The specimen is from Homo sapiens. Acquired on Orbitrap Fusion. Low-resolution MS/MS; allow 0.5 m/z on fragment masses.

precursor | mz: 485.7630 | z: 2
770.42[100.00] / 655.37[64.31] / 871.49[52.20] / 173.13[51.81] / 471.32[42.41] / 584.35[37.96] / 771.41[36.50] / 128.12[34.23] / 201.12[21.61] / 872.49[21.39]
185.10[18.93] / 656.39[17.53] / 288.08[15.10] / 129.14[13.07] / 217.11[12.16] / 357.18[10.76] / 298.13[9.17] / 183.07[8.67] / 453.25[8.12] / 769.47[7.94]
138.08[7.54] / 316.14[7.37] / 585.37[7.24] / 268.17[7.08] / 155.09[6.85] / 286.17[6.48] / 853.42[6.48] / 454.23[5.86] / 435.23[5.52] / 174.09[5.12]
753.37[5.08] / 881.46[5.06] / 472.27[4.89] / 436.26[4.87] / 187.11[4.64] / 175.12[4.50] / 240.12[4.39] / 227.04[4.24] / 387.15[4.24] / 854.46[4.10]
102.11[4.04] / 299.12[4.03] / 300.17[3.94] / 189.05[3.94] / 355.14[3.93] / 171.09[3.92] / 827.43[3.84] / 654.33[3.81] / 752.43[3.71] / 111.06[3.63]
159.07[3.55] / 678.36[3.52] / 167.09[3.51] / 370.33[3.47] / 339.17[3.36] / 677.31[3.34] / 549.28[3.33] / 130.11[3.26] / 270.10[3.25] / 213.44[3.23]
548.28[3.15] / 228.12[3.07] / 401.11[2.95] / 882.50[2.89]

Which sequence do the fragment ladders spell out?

Given a precursor m/z of 485.7630 and a charge of 2+, the neutral mass equals 969.511 Da.

y ladder as read from the C-terminus, with water plus a proton (19.018) as the base:
y ion 185.10: +166.08 = an open gap
y ion 286.17: +101.07 = T
y ion 357.18: +71.01 = A
y ion 471.32: +114.14 = N
y ion 584.35: +113.03 = L/I
y ion 655.37: +71.02 = A
y ion 770.42: +115.05 = D
y ion 871.49: +101.07 = T
What is left from the last y ion to MH+: 99.03 = V

Reading from the N-terminal end, the b series starts at a proton (1.007):
b2 201.12: +200.11 = possibly A + E, or L/I + S, or T + V
b3 316.14: +115.02 = D
b4 387.15: +71.01 = A

These singly charged ions give only part of the sequence: VTDALNAT[166.08]. Read L as L or I.

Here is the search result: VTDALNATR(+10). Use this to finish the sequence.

- R(+10): calculated 166.109, observed 166.08
Its calculated mass is 969.512 Da, and the precursor gives 969.511.

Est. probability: 99%
What each peak is: 167.09 -> y1-H2O; 173.13 -> a2; 183.07 -> b2-H2O; 185.10 -> y1; 201.12 -> b2; 268.17 -> y2-H2O; 286.17 -> y2; 288.08 -> a3; 298.13 -> b3-H2O; 316.14 -> b3; 339.17 -> y3-H2O; 357.18 -> y3; 387.15 -> b4; 453.25 -> y4-H2O; 471.32 -> y4; 584.35 -> y5; 585.37 -> y5 13C; 655.37 -> y6; 656.39 -> y6 13C; 752.43 -> y7-H2O; 753.37 -> y7-NH3; 770.42 -> y7; 771.41 -> y7 13C; 853.42 -> y8-H2O; 871.49 -> y8; 872.49 -> y8 13C